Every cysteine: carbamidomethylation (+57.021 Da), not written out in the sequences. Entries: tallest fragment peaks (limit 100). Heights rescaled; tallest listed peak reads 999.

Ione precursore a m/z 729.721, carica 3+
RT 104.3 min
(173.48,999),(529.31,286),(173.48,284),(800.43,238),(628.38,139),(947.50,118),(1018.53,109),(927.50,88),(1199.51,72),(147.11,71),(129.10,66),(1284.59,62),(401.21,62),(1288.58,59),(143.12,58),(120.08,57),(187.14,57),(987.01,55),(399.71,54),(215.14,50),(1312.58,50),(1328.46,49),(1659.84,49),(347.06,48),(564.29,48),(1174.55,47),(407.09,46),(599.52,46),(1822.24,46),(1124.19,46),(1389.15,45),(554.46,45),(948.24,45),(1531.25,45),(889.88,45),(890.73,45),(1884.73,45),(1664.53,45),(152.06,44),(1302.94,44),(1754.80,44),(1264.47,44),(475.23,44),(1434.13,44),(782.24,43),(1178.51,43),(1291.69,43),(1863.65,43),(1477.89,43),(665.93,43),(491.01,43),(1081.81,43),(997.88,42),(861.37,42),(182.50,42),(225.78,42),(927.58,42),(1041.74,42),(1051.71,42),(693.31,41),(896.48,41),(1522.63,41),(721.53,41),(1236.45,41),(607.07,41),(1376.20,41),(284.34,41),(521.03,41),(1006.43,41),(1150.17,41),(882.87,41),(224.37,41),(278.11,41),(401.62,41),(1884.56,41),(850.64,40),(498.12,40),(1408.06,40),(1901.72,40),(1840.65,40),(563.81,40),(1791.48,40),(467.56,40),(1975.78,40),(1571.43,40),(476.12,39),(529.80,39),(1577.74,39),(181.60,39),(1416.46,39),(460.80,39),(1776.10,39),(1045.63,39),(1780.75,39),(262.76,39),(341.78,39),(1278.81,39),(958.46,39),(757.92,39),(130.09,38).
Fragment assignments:
529.31  y5
628.38  y6
800.43  y8
947.50  y9
1018.53  y10
987.01  y18++
215.14  b2
927.50  b8
187.14  a2
120.08  immonium F
Peptide call: ITVDKPICIEAFGDVPSLGR [good, 90%]
Chemical formula: C97H159N25O30S; Monoisotopic mass: 2186.1405 Da; Bonds covered: 7 of 19; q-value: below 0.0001; From protein: Tr-type G domain-containing protein (CHLRE_06g284750v5, A0A2K3DPW5); Position in protein: 533-552; Order not shown by the fragments: I1-T2, V3-C8, I9-E10, G13-D14, P16-R20

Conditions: The sample analysed here came from Chlamydomonas reinhardtii. Experimental condition: material: soluble secretome of mating gametes; extract: SDS-PAGE gel slice, tryptic digest. Proteolysis was carried out with trypsin. Setup: Orbitrap Fusion, HCD.